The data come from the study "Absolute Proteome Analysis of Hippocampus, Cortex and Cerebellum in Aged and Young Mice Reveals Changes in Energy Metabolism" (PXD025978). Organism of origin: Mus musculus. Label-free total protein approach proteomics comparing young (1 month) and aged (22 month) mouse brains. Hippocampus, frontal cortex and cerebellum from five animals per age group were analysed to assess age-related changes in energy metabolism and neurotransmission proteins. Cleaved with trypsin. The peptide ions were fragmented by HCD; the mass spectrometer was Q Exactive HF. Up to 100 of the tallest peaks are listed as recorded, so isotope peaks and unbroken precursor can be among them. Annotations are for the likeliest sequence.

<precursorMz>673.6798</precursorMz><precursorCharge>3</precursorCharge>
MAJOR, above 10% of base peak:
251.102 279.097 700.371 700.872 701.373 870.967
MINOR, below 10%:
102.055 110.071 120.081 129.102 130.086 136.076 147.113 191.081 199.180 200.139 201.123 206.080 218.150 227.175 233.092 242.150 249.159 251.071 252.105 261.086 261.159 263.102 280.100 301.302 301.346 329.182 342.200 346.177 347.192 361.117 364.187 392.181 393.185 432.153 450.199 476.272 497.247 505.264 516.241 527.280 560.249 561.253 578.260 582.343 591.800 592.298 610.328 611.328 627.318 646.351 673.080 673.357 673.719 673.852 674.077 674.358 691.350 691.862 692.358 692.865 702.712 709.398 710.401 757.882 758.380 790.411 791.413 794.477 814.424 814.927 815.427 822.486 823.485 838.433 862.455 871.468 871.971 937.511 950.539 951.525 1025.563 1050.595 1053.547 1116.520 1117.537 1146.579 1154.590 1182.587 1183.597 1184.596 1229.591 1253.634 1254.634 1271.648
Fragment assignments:
m/z 102.055: immonium E
m/z 129.102: y1-H2O
m/z 130.086: y1-NH3
m/z 136.076: immonium Y
m/z 147.113: y1
m/z 199.180: int II-CO
m/z 200.139: y2-H2O
m/z 201.123: y2-NH3
m/z 218.150: y2
m/z 227.175: int II
m/z 242.150: int IQ
m/z 251.102: a2
m/z 252.105: a2 isotope
m/z 261.086: b2-H2O
m/z 279.097: b2
m/z 280.100: b2 isotope
m/z 329.182: y3-H2O
m/z 342.200: int IID
m/z 346.177: y6^2+
m/z 347.192: y3
m/z 361.117: int QCE
m/z 364.187: a3
m/z 392.181: b3
m/z 393.185: b3 isotope
m/z 432.153: int QCEA
m/z 450.199: y4
m/z 497.247: int PREN
m/z 505.264: b4
m/z 560.249: y5-H2O
m/z 578.260: y5
m/z 610.328: int PRENI
m/z 611.328: int PRENI isotope
m/z 691.862: y12-NH3^2+
m/z 692.358: y12-NH3^2+ isotope
m/z 692.865: y12-NH3^2+ 2nd isotope
m/z 700.371: y12^2+
m/z 700.872: y12^2+ isotope
m/z 701.373: y12^2+ 2nd isotope
m/z 709.398: int PRENIV
m/z 710.401: int PRENIV isotope
m/z 757.882: y13^2+
m/z 758.380: y13^2+ isotope
m/z 790.411: y7
m/z 791.413: y7 isotope
m/z 814.424: y14^2+
m/z 814.927: y14^2+ isotope
m/z 815.427: y14^2+ 2nd isotope
m/z 862.455: y15-NH3^2+
m/z 870.967: y15^2+
m/z 871.468: y15^2+ isotope
m/z 871.971: y15^2+ 2nd isotope
m/z 1116.520: b9
m/z 1146.579: y10
Ranked matches:
1. DYIIDPRENIVIQCEAK (prob. 99%)
Mods: none
Mass error: +1.6 ppm
Matched intensity: 85%
Backbone bonds with an ion: 13 of 16
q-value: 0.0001
From protein: Neuronal cell adhesion molecule (Nrcam, Q810U4)
Protein positions: 49-65
Species: Mus musculus
Measured neutral mass: 2018.018 Da
Order not fixed by the main ion series: D1-Y2, P6-R7, E8-N9